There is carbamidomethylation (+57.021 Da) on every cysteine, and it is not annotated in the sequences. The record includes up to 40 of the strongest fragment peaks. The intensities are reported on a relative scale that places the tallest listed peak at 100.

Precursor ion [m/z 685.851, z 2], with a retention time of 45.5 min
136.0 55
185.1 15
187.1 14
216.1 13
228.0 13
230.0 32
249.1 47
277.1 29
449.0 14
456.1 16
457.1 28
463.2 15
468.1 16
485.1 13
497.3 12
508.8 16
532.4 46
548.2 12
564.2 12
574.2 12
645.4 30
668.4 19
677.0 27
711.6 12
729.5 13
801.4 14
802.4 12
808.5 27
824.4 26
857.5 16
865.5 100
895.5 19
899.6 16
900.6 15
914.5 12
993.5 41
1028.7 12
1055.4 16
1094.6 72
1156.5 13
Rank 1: LYTQGYISYPR(+10.01) (very high, 99%)
Modifications: a heavy SILAC label on R11
Chemical formula: C58[13C]6H93N11[15N]4O18
Calculated monoisotopic mass: 1369.6906 Da
Cleavages seen: 7 of 10
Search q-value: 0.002
Fragment matches:
185.1,y1+ +R(+10.01)
532.4,y4+ +SYP
645.4,y5+ +I
808.5,y6+ +Y
865.5,y7+ +G
993.5,y8+ +Q
497.3,y8++
1094.6,y9+ +T
277.1,b2+ +LY
249.1,a2+
677.0,p-H2O++
136.0,immonium Y

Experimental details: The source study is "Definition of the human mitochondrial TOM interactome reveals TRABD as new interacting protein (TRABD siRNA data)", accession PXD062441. The sample was sourced from Homo sapiens. The sample was digested using trypsin. Spectra were acquired by HCD fragmentation; the instrument was Orbitrap Ascend. Fragments were measured at unit resolution, so match them within 0.5 m/z.